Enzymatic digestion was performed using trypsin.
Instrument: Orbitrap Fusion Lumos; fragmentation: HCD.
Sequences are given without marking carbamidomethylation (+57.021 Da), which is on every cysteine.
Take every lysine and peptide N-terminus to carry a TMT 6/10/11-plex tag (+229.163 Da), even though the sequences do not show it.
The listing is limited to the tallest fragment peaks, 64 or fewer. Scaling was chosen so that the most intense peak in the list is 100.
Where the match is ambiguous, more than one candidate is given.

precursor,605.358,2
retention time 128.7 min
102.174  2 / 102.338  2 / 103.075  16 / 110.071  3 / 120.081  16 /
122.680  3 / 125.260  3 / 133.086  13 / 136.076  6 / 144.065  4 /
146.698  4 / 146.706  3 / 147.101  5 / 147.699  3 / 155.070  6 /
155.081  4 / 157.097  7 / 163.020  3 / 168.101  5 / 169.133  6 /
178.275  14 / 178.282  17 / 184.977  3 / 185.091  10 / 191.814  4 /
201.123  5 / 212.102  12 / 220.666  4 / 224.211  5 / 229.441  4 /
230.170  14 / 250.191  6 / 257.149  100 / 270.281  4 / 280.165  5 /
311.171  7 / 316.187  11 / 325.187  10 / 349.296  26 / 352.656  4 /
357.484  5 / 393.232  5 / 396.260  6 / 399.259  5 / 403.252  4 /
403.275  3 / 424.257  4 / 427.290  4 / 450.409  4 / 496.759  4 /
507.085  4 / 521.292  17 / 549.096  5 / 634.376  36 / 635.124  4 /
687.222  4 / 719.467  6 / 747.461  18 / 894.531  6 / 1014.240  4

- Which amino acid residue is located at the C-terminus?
  L/I, that is, leucine or isoleucine.

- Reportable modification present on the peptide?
  No, there is none to report.

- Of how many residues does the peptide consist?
  Residues: 9.

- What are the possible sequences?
  SGFLIFPSL
Match confidence: 0.95

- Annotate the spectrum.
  [(316.187, "y3+"), (521.292, "b3+"), (634.376, "b4+"), (747.461, "b5+"), (894.531, "b6+"), (201.123, "y2-H2O+"), (719.467, "a5+"), (120.081, "immonium F"), (230.170, "intact tag")]

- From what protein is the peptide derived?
  Complement C1q subcomponent subunit A (C1QA, J9P4B4, Canis lupus), residues 256 to 264; the same sequence is also encoded elsewhere (other genes: 1).

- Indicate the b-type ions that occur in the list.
  b3, b4, b5 and b6.